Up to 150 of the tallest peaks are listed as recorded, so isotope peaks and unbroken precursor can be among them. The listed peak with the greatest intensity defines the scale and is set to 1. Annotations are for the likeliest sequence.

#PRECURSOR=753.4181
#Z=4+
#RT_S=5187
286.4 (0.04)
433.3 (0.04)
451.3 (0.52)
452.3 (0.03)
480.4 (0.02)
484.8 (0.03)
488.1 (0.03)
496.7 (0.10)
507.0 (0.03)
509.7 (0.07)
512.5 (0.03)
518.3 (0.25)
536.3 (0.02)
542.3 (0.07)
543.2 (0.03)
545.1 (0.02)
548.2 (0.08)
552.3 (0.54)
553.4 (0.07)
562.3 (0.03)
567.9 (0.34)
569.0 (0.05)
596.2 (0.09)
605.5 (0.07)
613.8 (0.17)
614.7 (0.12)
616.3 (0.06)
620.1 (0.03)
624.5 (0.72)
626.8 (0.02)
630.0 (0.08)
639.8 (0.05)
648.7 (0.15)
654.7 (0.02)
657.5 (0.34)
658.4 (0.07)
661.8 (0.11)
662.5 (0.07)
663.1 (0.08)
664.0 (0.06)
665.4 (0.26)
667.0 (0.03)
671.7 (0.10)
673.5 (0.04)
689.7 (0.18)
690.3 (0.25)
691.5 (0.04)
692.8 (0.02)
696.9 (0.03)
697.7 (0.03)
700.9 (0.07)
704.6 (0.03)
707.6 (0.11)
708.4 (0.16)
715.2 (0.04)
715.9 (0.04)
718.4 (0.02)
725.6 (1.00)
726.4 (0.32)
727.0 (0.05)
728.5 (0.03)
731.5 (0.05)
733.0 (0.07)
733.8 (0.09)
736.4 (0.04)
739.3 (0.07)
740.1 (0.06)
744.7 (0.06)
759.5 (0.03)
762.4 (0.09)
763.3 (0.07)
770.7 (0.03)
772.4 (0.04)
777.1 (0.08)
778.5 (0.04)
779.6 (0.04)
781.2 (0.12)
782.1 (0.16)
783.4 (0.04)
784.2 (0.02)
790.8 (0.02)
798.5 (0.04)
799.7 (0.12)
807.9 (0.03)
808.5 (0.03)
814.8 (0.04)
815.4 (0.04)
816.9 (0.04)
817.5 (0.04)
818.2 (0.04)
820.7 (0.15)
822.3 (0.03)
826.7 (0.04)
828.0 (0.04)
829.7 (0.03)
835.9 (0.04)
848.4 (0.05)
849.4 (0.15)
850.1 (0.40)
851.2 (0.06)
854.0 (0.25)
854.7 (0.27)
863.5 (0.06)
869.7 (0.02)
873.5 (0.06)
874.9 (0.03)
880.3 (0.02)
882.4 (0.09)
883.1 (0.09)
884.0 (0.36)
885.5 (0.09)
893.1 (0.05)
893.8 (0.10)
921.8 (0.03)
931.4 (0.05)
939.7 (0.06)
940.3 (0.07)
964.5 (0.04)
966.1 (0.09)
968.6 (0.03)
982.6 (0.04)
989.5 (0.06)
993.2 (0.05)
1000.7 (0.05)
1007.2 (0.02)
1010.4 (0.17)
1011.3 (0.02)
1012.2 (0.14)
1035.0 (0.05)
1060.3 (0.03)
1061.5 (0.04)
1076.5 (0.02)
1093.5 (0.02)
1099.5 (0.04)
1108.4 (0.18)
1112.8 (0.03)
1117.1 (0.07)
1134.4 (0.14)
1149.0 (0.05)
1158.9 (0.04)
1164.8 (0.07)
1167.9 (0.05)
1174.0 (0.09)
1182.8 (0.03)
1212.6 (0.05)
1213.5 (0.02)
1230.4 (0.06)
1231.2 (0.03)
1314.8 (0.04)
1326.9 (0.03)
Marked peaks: 451.3 is y1 +K[TMTpro] | 552.3 is y2 +T | 665.4 is y3 +L | 778.5 is y4 +I | 496.7 is y6++ +TI | 613.8 is y8++ +YA | 657.5 is y9++ +S | 708.4 is y10++ +T | 882.4 is y13++ +MAF | 1134.4 is b7 | 567.9 is b7++ | 624.5 is b8++ +L | 725.6 is b10++ +MA | 849.4 is b12++ +FT | 1010.4 is b15++ +SYA | 1174.0 is b18++ +TII | 884.0 is b13-H2O++ | 518.3 is a2 or b6++ | 452.3 is y1 isotope | 553.4 is y2 isotope
Likeliest peptide: [TMTpro]-QLMDNEVLMAFTSYATIILTK[TMTpro]
Assignment confidence: 99%
Chemical formula: C124[13C]14H226N26[15N]4O39S2 | Calculated mass: 3009.6416 Da | Intensity explained: 40% | Source protein: Microsomal glutathione S-transferase 1 (Mgst1, Q91VS7) | Residues: 6-26 | Taxon: Mus musculus | Residues whose order the peaks leave open: Q1-V7, M9-A10, Y14-A15, T16-I17

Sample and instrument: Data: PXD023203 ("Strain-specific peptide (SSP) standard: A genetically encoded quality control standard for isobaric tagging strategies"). The sample was prepared from Mus musculus. Mouse liver proteins digested with trypsin, peptides labelled with TMTpro 16-plex, pooled 1:1 across channels, C18 SPE; Orbitrap Eclipse LC-MS with hrMS2, SPS-MS3 or RTS-MS3 acquisition, with or without FAIMS. Conditions of this sample: material: liver; mixed channels: liver from 8 mouse strains (129S1/SvImJ, A/J, C57BL/6J, CAST/EiJ, NOD/ShiLtJ, NZO/HlLtJ, PWK/PhJ, WSB/EiJ). Digestion of the proteins employed trypsin. Spectra were acquired by CID fragmentation; the instrument was Orbitrap Eclipse. MS2 resolution: low (0.5 m/z tolerance).